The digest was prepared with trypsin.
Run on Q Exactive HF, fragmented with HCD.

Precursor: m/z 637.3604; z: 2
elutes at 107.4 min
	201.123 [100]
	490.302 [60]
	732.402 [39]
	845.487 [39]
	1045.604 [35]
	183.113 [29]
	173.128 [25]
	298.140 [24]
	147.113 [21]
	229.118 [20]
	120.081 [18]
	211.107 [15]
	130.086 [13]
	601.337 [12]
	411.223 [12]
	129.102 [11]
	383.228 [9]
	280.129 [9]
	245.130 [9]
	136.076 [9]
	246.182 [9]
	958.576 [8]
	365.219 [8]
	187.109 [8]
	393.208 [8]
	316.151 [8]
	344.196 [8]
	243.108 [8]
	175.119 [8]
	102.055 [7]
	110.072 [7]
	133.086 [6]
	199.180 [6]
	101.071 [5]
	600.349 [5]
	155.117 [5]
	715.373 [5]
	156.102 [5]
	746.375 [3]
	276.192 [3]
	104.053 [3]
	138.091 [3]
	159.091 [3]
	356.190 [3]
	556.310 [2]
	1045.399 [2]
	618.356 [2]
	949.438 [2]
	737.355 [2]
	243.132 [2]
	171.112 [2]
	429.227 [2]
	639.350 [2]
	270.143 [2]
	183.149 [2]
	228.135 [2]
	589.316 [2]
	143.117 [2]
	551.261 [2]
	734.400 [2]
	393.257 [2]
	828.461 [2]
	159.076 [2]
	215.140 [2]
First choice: EVSLLNQPFVK, probability 0.99
Bonds covered: 8 of 10
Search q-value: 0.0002
Neutral mass: 1272.706 Da
Peak labels: Imm-Q = 101.071, a_1 = 102.055, Imm-F = 120.081, y_1-H2O = 129.102, y_1-NH3 = 130.086, y_1 = 147.113, VS internal = 187.109, a_2 = 201.123, b_2-H2O = 211.107, LN internal = 228.135, b_2 = 229.118, NQ internal = 243.108, PF internal = 245.130, y_2 = 246.182, b_3-H2O = 298.140, b_3 = 316.151, PFV internal = 344.196, LNQ internal = 356.190, b_4-H2O = 411.223, y_4 = 490.302, y_5-NH3 = 601.337, y_5 = 618.356, y_6-NH3 = 715.373, y_6 = 732.402, y_7-NH3 = 828.461, y_7 = 845.487, y_8 = 958.576, y_9 = 1045.604